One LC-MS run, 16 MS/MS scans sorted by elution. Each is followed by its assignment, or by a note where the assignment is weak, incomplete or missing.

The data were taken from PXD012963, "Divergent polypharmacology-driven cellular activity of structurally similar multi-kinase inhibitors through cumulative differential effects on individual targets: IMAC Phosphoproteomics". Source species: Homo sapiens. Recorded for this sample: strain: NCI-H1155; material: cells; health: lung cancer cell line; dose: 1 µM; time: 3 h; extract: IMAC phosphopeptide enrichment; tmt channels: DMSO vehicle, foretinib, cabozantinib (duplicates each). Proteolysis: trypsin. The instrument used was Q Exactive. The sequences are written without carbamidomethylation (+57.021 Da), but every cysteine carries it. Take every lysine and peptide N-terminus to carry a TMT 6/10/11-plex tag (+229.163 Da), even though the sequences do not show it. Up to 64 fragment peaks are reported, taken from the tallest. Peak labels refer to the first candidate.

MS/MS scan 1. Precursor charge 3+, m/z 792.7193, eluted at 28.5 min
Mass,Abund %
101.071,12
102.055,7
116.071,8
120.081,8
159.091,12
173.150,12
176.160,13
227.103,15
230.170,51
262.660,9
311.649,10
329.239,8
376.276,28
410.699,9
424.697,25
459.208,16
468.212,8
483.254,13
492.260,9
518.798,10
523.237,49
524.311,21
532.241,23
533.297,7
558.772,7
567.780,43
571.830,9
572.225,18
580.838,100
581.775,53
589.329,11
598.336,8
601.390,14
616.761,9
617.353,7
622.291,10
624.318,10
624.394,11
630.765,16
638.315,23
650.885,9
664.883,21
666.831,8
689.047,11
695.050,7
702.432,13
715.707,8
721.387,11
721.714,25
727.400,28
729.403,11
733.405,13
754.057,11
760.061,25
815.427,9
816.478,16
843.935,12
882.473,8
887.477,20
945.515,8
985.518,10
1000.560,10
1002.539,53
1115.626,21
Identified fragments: 116.071 (y1); 601.390 (y3); 702.432 (y4); 816.478 (y5); 945.515 (y6); 1002.539 (y7); 1115.626 (y8); 630.765 (b8^2+); 227.103 (y2-NH3); 985.518 (y7-NH3); 622.291 (b3-H3PO4); 311.649 (b3-H3PO4^2+); 424.697 (b5-H3PO4^2+); 468.212 (b6-H3PO4^2+); 532.241 (b7-H3PO4^2+); 572.225 (b7-H2O^2+); 581.775 (b8-H3PO4^2+); 638.315 (b9-H3PO4^2+); 666.831 (b10-H3PO4^2+); 101.071 (Q immonium); 102.055 (E immonium); 230.170 (tag ion)
Peptide: S[Phospho]RS[Phospho]PESQVIGENTKQP with an M+1 precursor
Probability: 0.99

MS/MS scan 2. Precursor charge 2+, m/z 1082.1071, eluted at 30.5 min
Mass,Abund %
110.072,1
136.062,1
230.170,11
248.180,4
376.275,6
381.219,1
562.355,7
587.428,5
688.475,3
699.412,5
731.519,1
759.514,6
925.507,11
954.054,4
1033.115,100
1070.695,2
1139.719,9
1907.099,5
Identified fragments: 376.275 (y1); 562.355 (y2); 699.412 (y3); 925.507 (y5); 587.428 (b1); 688.475 (b2); 759.514 (b3); 1070.695 (b6); 1139.719 (b7-H3PO4); 731.519 (a3); 110.072 (H immonium); 230.170 (tag ion)
Peptide: KTAPTLS[Phospho]PEHWK with an M+1 precursor
Probability: 0.99

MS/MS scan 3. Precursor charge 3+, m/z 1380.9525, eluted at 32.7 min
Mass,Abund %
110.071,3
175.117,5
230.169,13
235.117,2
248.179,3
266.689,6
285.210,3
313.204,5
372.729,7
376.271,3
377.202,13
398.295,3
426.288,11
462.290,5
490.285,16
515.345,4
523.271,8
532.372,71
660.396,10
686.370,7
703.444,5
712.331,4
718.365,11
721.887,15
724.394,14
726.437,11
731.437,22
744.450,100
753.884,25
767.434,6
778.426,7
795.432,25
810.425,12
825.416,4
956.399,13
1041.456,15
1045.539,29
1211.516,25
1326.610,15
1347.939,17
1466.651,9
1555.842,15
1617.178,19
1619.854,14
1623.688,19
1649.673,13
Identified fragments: 175.117 (y1); 532.372 (y2); 266.689 (y2^2+); 744.450 (y4); 372.729 (y4^2+); 1045.539 (y7); 523.271 (y7^2+); 377.202 (b1); 490.285 (b2); 724.394 (b4); 795.432 (b5); 718.365 (b11^2+); 753.884 (b12^2+); 1619.854 (b13); 810.425 (b13^2+); 515.345 (y2-NH3); 726.437 (y4-H2O); 956.399 (y15-H3PO4^2+); 1041.456 (y17-H3PO4^2+); 426.288 (b2-CH4SO); 660.396 (b4-CH4SO); 731.437 (b5-CH4SO); 1555.842 (b13-CH4SO); 462.290 (a2); 767.434 (a5); 235.117 (int(PH)); 110.071 (H immonium); 230.169 (tag ion)
Peptide: M[Oxidation]LPHAPGVQMQAIPEDAVHEDS[Phospho]GDEDGEDPDKR with an M+1 precursor
Probability: 0.90

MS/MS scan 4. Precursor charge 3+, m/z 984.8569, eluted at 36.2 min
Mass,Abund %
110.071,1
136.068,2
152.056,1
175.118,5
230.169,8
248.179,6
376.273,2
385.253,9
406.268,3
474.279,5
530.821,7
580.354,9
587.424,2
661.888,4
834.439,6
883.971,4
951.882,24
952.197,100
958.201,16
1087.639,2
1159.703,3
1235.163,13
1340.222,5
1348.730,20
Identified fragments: 175.118 (y1); 385.253 (y3); 587.424 (b1); 474.279 (b5^2+); 530.821 (b6^2+); 1159.703 (b7); 580.354 (b7^2+); 661.888 (b8^2+); 834.439 (b11^2+); 883.971 (b12^2+); 406.268 (y5-H3PO4^2+); 1087.639 (y7-H3PO4); 1235.163 (b16-H3PO4^2+); 230.169 (tag ion)
Peptide: KSSGEIVYCGQVFEKS[Phospho]PLR with an M+1 precursor
Probability: 0.99

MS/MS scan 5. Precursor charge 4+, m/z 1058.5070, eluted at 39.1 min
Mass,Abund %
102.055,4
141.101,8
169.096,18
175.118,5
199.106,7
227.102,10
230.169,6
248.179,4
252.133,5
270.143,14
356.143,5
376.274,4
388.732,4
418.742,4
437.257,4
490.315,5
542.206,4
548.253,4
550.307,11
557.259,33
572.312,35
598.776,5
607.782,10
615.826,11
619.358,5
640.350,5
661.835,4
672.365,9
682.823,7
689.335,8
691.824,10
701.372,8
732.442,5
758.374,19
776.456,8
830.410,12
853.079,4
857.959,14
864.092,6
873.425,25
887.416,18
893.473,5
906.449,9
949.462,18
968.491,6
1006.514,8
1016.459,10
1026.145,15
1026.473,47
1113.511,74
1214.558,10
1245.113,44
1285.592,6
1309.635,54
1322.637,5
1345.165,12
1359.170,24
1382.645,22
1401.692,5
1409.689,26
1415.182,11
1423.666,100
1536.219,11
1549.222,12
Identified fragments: 175.118 (y1); 572.312 (y5); 758.374 (y7); 887.416 (y8); 1016.459 (y9); 1113.511 (y10); 557.259 (y10^2+); 1214.558 (y11); 607.782 (y11^2+); 1285.592 (y12); 1382.645 (y13); 691.824 (y13^2+); 701.372 (b10^2+); 893.473 (b13^2+); 1006.514 (b15^2+); 1245.113 (b19^2+); 830.410 (b19^3+); 1309.635 (b20^2+); 873.425 (b20^3+); 1359.170 (b21^2+); 906.449 (b21^3+); 1423.666 (b22^2+); 949.462 (b22^3+); 548.253 (y10-H2O^2+); 598.776 (y11-H2O^2+); 682.823 (y13-H2O^2+); 1415.182 (b22-NH3^2+); 1549.222 (b25-H2O^2+); 141.101 (int(PA-CO)); 169.096 (int(PA)); 199.106 (int(TP)); 227.102 (int(EP)); 252.133 (int(PAT-H2O)); 270.143 (int(PAT)); 356.143 (int(PEE)); 542.206 (int(PEEGE)); 102.055 (E immonium); 230.169 (tag ion)
Peptide: RYVEPPEMIGPMRPEQFSDEVEPATPEEGEPATQR with an M+3 precursor
Probability: 0.90

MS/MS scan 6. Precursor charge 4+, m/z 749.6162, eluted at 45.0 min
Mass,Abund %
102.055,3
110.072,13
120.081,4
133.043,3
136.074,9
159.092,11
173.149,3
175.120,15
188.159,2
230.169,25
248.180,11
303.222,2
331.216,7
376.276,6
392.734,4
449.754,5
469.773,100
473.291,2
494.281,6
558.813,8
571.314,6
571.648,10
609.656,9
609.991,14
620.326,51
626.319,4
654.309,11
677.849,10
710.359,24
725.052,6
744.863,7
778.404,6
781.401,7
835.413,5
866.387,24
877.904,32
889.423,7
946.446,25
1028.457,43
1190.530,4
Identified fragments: 175.120 (y1); 469.773 (y5^2+); 620.326 (y7^2+); 571.314 (y9^3+); 609.656 (y10^3+); 331.216 (b1); 494.281 (b2); 654.309 (b3); 866.387 (b5); 877.904 (b10^2+); 1028.457 (b12^2+); 303.222 (a1); 626.319 (a3); 744.863 (parent-NH3^4+); 473.291 (int(DK)); 133.043 (C(cam) immonium); 136.074 (Y immonium); 159.092 (W immonium); 230.169 (tag ion); 571.648 (y9^3+ 13C); 609.991 (y10^3+ 13C)
Peptide: TYCPDWDDKDWDYGKWR with an M+2 precursor
Probability: 0.99

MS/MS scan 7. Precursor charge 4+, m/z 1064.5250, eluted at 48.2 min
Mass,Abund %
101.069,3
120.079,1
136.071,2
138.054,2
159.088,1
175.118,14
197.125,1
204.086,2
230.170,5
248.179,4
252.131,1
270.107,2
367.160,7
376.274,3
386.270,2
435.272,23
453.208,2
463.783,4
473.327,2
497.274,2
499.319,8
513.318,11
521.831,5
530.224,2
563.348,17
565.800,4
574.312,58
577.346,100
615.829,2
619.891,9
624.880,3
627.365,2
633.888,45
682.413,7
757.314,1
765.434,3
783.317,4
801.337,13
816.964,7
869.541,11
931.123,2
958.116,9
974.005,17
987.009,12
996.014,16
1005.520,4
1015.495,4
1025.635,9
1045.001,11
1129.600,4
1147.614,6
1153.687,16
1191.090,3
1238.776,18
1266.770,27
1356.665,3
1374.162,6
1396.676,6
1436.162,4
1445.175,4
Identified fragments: 175.118 (y1); 453.208 (y3); 497.274 (y8^2+); 1147.614 (y10); 574.312 (y10^2+); 1045.001 (y19^2+); 386.270 (b1); 869.541 (b6); 435.272 (b6^2+); 463.783 (b7^2+); 1025.635 (b8); 513.318 (b8^2+); 1153.687 (b9); 577.346 (b9^2+); 1266.770 (b10); 633.888 (b10^2+); 682.413 (b11^2+); 816.964 (b14^2+); 1129.600 (y10-H2O); 565.800 (y10-NH3^2+); 615.829 (y11-H3PO4^2+); 996.014 (y19-H3PO4^2+); 1445.175 (y27-H3PO4^2+); 624.880 (b10-H2O^2+); 1238.776 (a10); 252.131 (int(PPG)); 270.107 (int(PGD)); 367.160 (int(PPGD)); 530.224 (int(PPGDY)); 101.069 (Q immonium); 120.079 (F immonium); 230.170 (tag ion)
Peptide: RVVLGDGVQLPPGDYSTT[Phospho]PGGTLFSTT[Phospho]PGGTRIIYDR with an M+2 precursor
Probability: 0.60
Runners-up: RVVLGDGVQLPPGDYS[Phospho]TTPGGTLFSTT[Phospho]PGGTRIIYDR with an M+2 precursor - 0.10; RVVLGDGVQLPPGDY[Phospho]STTPGGTLFSTT[Phospho]PGGTRIIYDR with an M+2 precursor - 0.05; another sequence or form - 0.25
The doubt is over which residue is modified.

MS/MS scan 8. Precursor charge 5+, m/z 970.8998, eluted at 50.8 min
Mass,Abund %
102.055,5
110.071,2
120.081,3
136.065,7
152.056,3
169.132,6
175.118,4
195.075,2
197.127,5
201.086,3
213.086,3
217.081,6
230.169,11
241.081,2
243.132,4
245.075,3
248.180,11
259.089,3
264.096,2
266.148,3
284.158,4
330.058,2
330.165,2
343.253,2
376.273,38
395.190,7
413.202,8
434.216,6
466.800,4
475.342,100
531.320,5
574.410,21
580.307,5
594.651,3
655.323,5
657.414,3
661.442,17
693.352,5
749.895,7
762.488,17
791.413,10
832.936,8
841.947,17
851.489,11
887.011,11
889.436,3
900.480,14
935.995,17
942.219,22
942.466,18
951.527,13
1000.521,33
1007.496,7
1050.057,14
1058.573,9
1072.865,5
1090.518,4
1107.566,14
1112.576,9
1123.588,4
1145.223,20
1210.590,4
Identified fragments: 376.273 (y1); 475.342 (y2); 574.410 (y3); 661.442 (y4); 762.488 (y5); 343.253 (b1); 580.307 (b5^2+); 693.352 (b7^2+); 749.895 (b8^2+); 900.480 (b11^2+); 935.995 (b12^2+); 1000.521 (b13^2+); 1050.057 (b14^2+); 1107.566 (b15^2+); 1072.865 (b22^3+); 466.800 (b4-H3PO4^2+); 531.320 (b5-H3PO4^2+); 791.413 (b9-H2O^2+); 841.947 (b10-H2O^2+); 851.489 (b11-H3PO4^2+); 887.011 (b12-H3PO4^2+); 951.527 (b13-H3PO4^2+); 1058.573 (b15-H3PO4^2+); 169.132 (int(PV-CO)); 197.127 (int(PV)); 201.086 (int(AE)); 217.081 (int(ES)); 241.081 (int(EE-H2O)); 243.132 (int(EL)); 245.075 (int(DE)); 259.089 (int(EE)); 266.148 (int(PVS-H2O)); 284.158 (int(PVS)); 330.165 (int(SEI)); 413.202 (int(SEPV)); 655.323 (int(PVSEIE)); 102.055 (E immonium); 230.169 (tag ion)
Peptide: LYKS[Phospho]EPELTTVAEVDESNGEEKSEPVSEIETSVVK with an M+2 precursor
Probability: 0.90

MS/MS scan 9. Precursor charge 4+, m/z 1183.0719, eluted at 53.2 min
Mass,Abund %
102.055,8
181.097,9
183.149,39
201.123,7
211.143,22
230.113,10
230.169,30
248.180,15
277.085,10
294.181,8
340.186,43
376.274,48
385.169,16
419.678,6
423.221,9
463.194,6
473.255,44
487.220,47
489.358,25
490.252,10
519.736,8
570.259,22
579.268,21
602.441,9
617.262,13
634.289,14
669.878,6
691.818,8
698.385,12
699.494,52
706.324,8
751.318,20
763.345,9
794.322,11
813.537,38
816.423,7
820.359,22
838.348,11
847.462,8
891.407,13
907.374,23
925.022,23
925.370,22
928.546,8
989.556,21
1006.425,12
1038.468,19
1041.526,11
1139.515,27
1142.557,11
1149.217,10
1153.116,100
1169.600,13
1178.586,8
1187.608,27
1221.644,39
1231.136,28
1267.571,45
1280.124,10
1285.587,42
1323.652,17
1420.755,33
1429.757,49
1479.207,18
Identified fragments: 376.274 (y1); 489.358 (y2); 602.441 (y3); 699.494 (y4); 813.537 (y5); 669.878 (y10^2+); 698.385 (y11^2+); 925.022 (y15^2+); 1153.116 (y19^2+); 1231.136 (y21-H2O^2+); 473.255 (b3-H3PO4); 751.318 (b5-H2O); 838.348 (b6-H3PO4); 1038.468 (b8-H3PO4); 1139.515 (b9-H3PO4); 1267.571 (b10-H3PO4); 183.149 (int(PI-CO)); 201.123 (int(SL)); 211.143 (int(PI)); 230.113 (int(TQ)); 277.085 (int(EM[Oxidation])); 340.186 (int(PIE)); 487.220 (int(PIEM[Oxidation])); 102.055 (E immonium); 230.169 (tag ion)
Peptide: SSS[Phospho]PTS[Phospho]SLTQPIEM[Oxidation]PTLSSSPTEERPTVGPGQQDNPLLK with an M+1 precursor
Probability: 0.35
Runners-up: SSS[Phospho]PT[Phospho]SSLTQPIEM[Oxidation]PTLSSSPTEERPTVGPGQQDNPLLK with an M+1 precursor - 0.15; S[Phospho]SSPTS[Phospho]SLTQPIEM[Oxidation]PTLSSSPTEERPTVGPGQQDNPLLK with an M+1 precursor - 0.10; SS[Phospho]SPTS[Phospho]SLTQPIEM[Oxidation]PTLSSSPTEERPTVGPGQQDNPLLK with an M+1 precursor - 0.10; another sequence or form - 0.30
The doubt is over which residue is modified.

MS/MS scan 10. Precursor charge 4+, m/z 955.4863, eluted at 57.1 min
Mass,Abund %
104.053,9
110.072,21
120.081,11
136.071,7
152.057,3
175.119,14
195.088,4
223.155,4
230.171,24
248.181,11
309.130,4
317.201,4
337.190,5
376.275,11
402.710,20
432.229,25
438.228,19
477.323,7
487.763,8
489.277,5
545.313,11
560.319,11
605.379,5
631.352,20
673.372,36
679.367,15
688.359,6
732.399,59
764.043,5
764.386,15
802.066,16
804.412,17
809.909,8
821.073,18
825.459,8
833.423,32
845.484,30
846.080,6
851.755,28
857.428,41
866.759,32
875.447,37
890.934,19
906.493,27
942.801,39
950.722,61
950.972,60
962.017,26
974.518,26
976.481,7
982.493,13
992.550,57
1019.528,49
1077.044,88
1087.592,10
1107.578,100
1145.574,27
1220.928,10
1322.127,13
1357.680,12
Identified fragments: 175.119 (y1); 489.277 (y4); 560.319 (y5); 631.352 (y6); 732.399 (y7); 845.484 (y8); 992.550 (y9); 1107.578 (y10); 679.367 (y12^2+); 833.423 (y15^2+); 890.934 (y16^2+); 317.201 (b1); 432.229 (b2); 545.313 (b3); 673.372 (b4); 804.412 (b5); 875.447 (b6); 974.518 (b7); 1087.592 (b8); 962.017 (b13^2+); 1019.528 (b14^2+); 1077.044 (b15^2+); 1145.574 (b16^2+); 802.066 (b17^3+); 821.073 (b18^3+); 866.759 (b19^3+); 942.801 (b21^3+); 950.972 (parent-NH3^4+); 195.088 (int(GH)); 309.130 (int(HNG)); 104.053 (M immonium); 110.072 (H immonium); 120.081 (F immonium); 230.171 (tag ion)
Peptide: SDLQMAVLSFEKDDDHNGHIDFITAASNLR with an M+1 precursor
Probability: 0.95

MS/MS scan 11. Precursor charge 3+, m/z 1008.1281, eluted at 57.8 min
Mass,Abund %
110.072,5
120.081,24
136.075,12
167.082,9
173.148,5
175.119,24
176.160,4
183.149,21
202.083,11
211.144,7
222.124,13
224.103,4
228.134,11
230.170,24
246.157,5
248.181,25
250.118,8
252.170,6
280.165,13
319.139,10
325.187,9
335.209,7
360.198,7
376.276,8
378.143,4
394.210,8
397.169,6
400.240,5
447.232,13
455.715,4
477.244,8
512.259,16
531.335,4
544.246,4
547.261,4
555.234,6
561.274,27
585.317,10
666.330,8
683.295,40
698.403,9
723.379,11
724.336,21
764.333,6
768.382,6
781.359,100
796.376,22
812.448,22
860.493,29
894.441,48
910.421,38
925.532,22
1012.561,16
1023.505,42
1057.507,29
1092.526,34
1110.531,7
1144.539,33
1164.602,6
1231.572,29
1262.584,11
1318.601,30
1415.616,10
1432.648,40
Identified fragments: 175.119 (y1); 246.157 (y2); 360.198 (y3); 447.232 (y4); 561.274 (y5); 724.336 (y6); 781.359 (y7); 894.441 (y8); 1057.507 (y9); 1144.539 (y10); 1231.572 (y11); 1318.601 (y12); 1432.648 (y13); 397.169 (b1); 555.234 (b3); 683.295 (b4); 796.376 (b5); 910.421 (b6); 1023.505 (b7); 1110.531 (b8); 544.246 (y5-NH3); 764.333 (y7-NH3); 1415.616 (y13-NH3); 400.240 (b2-H3PO4); 585.317 (b4-H3PO4); 698.403 (b5-H3PO4); 812.448 (b6-H3PO4); 925.532 (b7-H3PO4); 1012.561 (b8-H3PO4); 1092.526 (b8-H2O); 768.382 (a5); 183.149 (int(PI-CO)); 202.083 (int(NS)); 211.144 (int(PI)); 228.134 (int(LN)); 325.187 (int(PIN)); 378.143 (int(S[Phospho]PI)); 136.075 (Y immonium); 230.170 (tag ion)
Peptide: S[Phospho]TGQLNLSTS[Phospho]PINSSSYLGYNSNAR with an M+2 precursor
Probability: 0.85
Runners-up: ST[Phospho]GQLNLSTS[Phospho]PINSSSYLGYNSNAR with an M+2 precursor - 0.10
The doubt is over which residue is modified.

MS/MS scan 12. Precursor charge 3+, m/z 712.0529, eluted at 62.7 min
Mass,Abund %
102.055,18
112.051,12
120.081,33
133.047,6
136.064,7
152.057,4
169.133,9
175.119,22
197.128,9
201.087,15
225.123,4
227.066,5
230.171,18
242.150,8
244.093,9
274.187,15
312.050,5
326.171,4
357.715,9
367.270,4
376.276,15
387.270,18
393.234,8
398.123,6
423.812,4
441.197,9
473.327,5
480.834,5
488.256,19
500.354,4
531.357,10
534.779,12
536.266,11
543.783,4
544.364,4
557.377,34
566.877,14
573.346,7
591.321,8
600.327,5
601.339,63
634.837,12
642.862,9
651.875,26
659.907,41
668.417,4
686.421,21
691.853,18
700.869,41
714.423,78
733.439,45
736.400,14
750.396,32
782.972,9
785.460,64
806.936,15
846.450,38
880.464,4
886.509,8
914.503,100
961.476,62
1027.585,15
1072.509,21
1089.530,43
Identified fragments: 175.119 (y1); 601.339 (b3); 714.423 (b4); 785.460 (b5); 914.503 (b6); 1027.585 (b7); 1089.530 (y10-NH3); 573.346 (a3); 886.509 (a6); 102.055 (E immonium); 230.171 (tag ion)
Peptide: LEEIAELVASSLPS[Phospho]PLR with an M+1 precursor
Probability: 0.20
Runners-up: LEEIAELVAS[Phospho]SLPSPLR with an M+1 precursor - 0.15; LEEIAELVASS[Phospho]LPSPLR with an M+1 precursor - 0.10; another sequence or form - 0.55
The doubt is over which residue is modified.

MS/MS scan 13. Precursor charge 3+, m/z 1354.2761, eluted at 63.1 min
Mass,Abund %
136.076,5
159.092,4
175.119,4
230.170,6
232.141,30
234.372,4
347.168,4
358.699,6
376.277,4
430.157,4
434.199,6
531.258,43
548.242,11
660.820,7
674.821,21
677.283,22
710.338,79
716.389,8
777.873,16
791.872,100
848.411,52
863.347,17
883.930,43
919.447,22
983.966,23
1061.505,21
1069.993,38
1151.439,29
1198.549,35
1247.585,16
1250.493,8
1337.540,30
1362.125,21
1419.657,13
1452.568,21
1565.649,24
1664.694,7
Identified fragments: 175.119 (y1); 232.141 (y2); 347.168 (y3); 434.199 (y4); 548.242 (y5); 677.283 (y6); 863.347 (y8); 1151.439 (y10); 1250.493 (y11); 1337.540 (y12); 1452.568 (y13); 1565.649 (y14); 716.389 (b4); 358.699 (b4^2+); 1061.505 (b7); 531.258 (b7^2+); 674.821 (b9^2+); 1419.657 (b10); 710.338 (b10^2+); 791.872 (b11^2+); 848.411 (b12^2+); 883.930 (b13^2+); 919.447 (b14^2+); 983.966 (b15^2+); 1069.993 (b17^2+); 1198.549 (b19^2+); 1362.125 (b22^2+); 430.157 (int(EGDQ)); 136.076 (Y immonium); 159.092 (W immonium); 230.170 (tag ion)
Peptide: NTRDETDTWAYIAAEGDQEVLDSVCQADENSDGR with an M+1 precursor
Probability: 0.99

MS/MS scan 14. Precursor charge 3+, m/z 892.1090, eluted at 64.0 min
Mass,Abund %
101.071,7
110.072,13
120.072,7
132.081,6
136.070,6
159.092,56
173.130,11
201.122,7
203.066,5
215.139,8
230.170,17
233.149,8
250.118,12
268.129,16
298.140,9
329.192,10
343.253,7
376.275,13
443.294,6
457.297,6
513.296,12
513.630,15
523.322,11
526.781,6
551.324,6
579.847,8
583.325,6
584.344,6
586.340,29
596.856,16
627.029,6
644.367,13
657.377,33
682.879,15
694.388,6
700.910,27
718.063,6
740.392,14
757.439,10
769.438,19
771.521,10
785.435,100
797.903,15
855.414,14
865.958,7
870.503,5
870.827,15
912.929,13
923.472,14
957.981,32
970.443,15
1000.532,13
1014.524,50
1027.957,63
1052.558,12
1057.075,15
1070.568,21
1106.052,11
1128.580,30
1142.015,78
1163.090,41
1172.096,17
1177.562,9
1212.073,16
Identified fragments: 233.149 (y2); 343.253 (b1); 457.297 (b2); 586.340 (b3); 657.377 (b4); 785.435 (b5); 215.139 (y2-H2O); 1052.558 (b8-H3PO4); 1070.568 (b18-H3PO4^2+); 1212.073 (b20-NH3^2+); 757.439 (a5); 101.071 (Q immonium); 230.170 (tag ion)
Peptide: LNEAQPS[Phospho]TIATSMRDSLIDSLT with an M+2 precursor
Probability: 0.55
Runners-up: LNEAQPST[Phospho]IATSMRDSLIDSLT with an M+2 precursor - 0.25; another sequence or form - 0.20
The doubt is over which residue is modified.

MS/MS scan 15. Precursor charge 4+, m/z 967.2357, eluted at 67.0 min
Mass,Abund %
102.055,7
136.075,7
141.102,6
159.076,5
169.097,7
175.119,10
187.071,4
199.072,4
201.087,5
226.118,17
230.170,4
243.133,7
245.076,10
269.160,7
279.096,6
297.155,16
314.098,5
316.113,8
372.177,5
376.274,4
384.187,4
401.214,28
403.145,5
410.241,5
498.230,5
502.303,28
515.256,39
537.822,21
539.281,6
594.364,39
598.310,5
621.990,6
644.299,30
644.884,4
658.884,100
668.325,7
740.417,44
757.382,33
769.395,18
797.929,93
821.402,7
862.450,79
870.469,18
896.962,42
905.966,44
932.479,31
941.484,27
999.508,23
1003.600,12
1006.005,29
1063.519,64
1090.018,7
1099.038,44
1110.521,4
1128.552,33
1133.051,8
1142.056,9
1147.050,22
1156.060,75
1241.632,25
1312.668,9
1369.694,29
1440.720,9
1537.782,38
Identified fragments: 175.119 (y1); 401.214 (y3); 515.256 (y4); 644.299 (y5); 757.382 (y6); 870.469 (y7); 999.508 (y8); 1128.552 (y9); 1241.632 (y10); 1312.668 (y11); 1369.694 (y12); 1440.720 (y13); 1003.600 (b5); 502.303 (b5^2+); 537.822 (b6^2+); 594.364 (b7^2+); 658.884 (b8^2+); 740.417 (b9^2+); 797.929 (b10^2+); 862.450 (b11^2+); 905.966 (b12^2+); 941.484 (b13^2+); 1006.005 (b14^2+); 1063.519 (b15^2+); 1099.038 (b16^2+); 1156.060 (b17^2+); 384.187 (y3-NH3); 498.230 (y4-NH3); 896.962 (b12-H2O^2+); 932.479 (b13-H2O^2+); 1147.050 (b17-H2O^2+); 159.076 (int(SA)); 187.071 (int(DA)); 201.087 (int(AE)); 243.133 (int(LE)); 245.076 (int(DE)); 279.096 (int(YD)); 316.113 (int(AED)); 372.177 (int(LEE)); 403.145 (int(DESA)); 102.055 (E immonium); 136.075 (Y immonium); 230.170 (tag ion)
Peptide: KMAVDALEYDESAEDANP[Oxidation]AGALEEILENPER with an M+2 precursor
Probability: 0.99

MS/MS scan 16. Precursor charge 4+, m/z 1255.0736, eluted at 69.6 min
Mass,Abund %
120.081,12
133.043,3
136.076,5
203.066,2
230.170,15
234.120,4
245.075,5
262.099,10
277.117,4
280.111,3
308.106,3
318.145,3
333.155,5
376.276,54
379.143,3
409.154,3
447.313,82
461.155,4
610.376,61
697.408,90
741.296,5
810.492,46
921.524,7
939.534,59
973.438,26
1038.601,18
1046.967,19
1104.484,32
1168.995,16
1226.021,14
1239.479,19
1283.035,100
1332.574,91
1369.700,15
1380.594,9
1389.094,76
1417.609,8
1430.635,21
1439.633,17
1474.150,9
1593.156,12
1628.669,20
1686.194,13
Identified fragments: 376.276 (y1); 447.313 (y2); 610.376 (y3); 697.408 (y4); 810.492 (y5); 939.534 (y6); 1038.601 (y7); 1369.700 (y10); 1239.479 (b8); 973.438 (b12^2+); 1046.967 (b13^2+); 1104.484 (b14^2+); 1168.995 (b15^2+); 1226.021 (b16^2+); 921.524 (y6-H2O); 203.066 (int(SD)); 245.075 (int(ED)); 277.117 (int(FE)); 280.111 (int(CF-CO)); 308.106 (int(CF)); 333.155 (int(FAN)); 379.143 (int(CFA)); 409.154 (int(TCF)); 461.155 (int(ESDE)); 120.081 (F immonium); 133.043 (C(cam) immonium); 136.076 (Y immonium); 230.170 (tag ion)
Peptide: TCNCETEDYGEKFDENDVITCFANFESDEVELSYAK with an M+1 precursor
Probability: 0.75
Runners-up: TCNCETEDYGEKFDENDVITCFAN[Deamidated]FESDEVELSYAK - 0.10; another sequence or form - 0.15
The extra dalton could be deamidation or an isotope peak.